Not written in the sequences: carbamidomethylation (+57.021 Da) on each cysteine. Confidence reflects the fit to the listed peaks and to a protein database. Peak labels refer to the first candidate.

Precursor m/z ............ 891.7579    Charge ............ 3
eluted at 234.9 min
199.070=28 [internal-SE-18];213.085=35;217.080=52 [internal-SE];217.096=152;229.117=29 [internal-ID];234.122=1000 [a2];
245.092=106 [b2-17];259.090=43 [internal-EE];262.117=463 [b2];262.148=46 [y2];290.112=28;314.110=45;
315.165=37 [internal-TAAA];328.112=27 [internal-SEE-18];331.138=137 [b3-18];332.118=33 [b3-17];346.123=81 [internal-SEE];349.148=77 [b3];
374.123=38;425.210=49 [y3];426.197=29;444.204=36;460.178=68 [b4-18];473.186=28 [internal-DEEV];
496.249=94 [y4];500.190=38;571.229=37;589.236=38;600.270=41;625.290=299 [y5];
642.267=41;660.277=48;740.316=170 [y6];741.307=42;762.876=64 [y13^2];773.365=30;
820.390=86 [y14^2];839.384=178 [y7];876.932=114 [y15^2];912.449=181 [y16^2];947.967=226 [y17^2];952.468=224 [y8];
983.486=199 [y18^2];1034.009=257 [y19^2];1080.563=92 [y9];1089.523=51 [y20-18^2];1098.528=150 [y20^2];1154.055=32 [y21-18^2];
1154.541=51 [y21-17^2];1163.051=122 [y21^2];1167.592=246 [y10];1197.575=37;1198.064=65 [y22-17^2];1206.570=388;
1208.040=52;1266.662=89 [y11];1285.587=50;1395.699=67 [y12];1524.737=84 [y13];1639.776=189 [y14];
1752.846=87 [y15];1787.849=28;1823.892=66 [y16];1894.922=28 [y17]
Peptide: NFSEETAAAIDEEVSKLVDEAYSR
Estimated probability: 99%
Chemical formula: C114H177N29O45
Share of listed intensity explained: 83%
Bonds covered: 21 of 23
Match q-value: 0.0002
Precursor neutral mass: 2672.252 Da

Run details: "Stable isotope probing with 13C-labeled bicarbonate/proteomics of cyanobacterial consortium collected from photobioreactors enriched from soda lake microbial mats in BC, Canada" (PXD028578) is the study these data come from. Derived from Phormidium sp. OSCR. Cell pellets lysed in SDT buffer with bead beating and heating; FASP tryptic digestion; nanoLC on 50 cm PepMap C18 column, 260 min gradient, Q Exactive Plus Orbitrap; 13C/12C of peptides by Calis-p. Sample details: material: cell pellet; treatment: 13C-bicarbonate (2% 13C); setting: stirred photobioreactor, 16:8 h light:dark. Proteolytic enzyme: trypsin. MS/MS fragmentation: HCD.